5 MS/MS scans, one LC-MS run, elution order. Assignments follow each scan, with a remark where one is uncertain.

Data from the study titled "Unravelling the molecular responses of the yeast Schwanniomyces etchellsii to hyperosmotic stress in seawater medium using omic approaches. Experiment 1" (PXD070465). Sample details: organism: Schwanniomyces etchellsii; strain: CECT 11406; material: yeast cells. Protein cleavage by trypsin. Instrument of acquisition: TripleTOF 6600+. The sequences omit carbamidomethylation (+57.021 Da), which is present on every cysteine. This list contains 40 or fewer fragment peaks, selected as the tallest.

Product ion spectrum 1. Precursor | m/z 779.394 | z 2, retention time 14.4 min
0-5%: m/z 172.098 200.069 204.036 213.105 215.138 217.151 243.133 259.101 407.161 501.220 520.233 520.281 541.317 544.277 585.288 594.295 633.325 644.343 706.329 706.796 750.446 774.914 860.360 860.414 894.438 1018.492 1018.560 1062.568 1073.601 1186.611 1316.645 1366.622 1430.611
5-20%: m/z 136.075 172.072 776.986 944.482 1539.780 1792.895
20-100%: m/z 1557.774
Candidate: unidentified

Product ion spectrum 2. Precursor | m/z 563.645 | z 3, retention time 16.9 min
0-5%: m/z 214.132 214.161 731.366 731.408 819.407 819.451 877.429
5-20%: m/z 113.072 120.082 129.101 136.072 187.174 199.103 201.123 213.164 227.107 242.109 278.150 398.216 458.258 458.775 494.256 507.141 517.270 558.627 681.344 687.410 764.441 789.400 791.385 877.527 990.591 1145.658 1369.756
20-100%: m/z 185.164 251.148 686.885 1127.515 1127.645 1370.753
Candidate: not identified

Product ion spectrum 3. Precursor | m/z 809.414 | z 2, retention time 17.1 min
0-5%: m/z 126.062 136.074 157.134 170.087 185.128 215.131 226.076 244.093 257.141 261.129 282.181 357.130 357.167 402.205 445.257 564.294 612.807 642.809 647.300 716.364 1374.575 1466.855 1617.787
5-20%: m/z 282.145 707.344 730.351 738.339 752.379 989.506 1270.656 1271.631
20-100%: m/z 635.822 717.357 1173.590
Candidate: AIYPPSPSQISTSNR
Estimated probability: 90%
Marked peaks: 136.074 [immonium Y]; 157.134 [a2]; 185.128 [b2]; 282.145 [int PPS]; 635.822 [y12++]; 717.357 [y13++]; 989.506 [y9]; 1173.590 [y11]; 1270.656 [y12]

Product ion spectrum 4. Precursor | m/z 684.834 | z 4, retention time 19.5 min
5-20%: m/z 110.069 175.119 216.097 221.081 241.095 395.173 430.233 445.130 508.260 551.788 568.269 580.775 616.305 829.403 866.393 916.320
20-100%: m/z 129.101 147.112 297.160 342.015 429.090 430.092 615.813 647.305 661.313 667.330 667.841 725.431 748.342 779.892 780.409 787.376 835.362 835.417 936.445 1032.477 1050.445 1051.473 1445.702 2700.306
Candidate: LSHSSIPHEIESQLQNTSSDDNAVK
Estimated probability: 90%
Marked peaks: 110.069 [immonium H]; 129.101 [y1-H2O]; 147.112 [y1]; 430.233 [b8++]; 615.813 [b11++]; 661.313 [y6]; 748.342 [y7]; 779.892 [b14++]; 835.417 [b15-NH3++]; 866.393 [y16-NH3++]; 936.445 [y9]; 1032.477 [y10-H2O]; 1445.702 [b13]

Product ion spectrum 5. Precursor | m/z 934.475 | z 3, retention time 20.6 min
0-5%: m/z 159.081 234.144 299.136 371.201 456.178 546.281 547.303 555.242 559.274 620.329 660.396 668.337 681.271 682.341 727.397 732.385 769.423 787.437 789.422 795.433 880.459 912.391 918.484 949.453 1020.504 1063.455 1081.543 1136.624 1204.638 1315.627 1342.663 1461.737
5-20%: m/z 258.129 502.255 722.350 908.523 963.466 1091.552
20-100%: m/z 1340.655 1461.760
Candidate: unidentified